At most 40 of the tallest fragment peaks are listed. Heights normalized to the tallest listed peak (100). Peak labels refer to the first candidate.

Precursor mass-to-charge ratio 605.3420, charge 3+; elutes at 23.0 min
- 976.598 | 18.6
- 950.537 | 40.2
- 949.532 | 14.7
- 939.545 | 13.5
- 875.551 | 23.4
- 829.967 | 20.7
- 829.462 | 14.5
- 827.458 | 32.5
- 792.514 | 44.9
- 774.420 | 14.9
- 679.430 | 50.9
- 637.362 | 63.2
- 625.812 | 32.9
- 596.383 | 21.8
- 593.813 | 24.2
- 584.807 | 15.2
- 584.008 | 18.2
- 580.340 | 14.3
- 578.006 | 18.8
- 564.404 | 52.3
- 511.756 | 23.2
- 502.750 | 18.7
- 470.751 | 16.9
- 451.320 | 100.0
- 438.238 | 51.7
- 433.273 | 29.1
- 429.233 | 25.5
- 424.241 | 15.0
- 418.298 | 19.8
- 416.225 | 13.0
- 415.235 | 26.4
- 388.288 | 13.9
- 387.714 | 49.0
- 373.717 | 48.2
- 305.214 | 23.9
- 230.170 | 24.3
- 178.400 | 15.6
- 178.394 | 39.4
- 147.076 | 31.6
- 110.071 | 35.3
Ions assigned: 451.320 -> y1, 564.404 -> y2, 679.430 -> y3, 792.514 -> y4, 939.545 -> y5, 433.273 -> b1, 580.340 -> b2, 637.362 -> b3, 774.420 -> b4, 387.714 -> b4++, 438.238 -> b5++, 511.756 -> b6++, 625.812 -> b8++, 875.551 -> y5-CH4SO, 976.598 -> y6-CH4SO, 429.233 -> b5-H2O++, 502.750 -> b6-H2O++, 584.008 -> p-CH4SO+++, 110.071 -> imm(H), 305.214 -> tag ion
Peptide matches:
  [TMTpro]-QFGHTM[Oxidation]LDIK[TMTpro] [99%]
Calculated monoisotopic mass: 1813.0053 Da
Share of listed intensity explained: 60%
Precursor neutral mass: 1813.004 Da

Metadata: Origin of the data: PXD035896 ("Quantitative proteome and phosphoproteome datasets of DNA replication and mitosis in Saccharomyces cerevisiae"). The sample originates from Saccharomyces cerevisiae. Cells harvested by centrifugation, rinsed with 20% TCA, digested, TMT-labelled and multiplexed; proteome and phosphopeptide-enriched fractions analysed on Orbitrap Fusion Lumos and Orbitrap Eclipse. Experimental condition: strain: W303; material: cells; genotype: wild type; medium: YEPD (yeast extract, peptone, glucose); method: TMT isobaric labelling. For digestion, trypsin was used. Precursors were fragmented using HCD.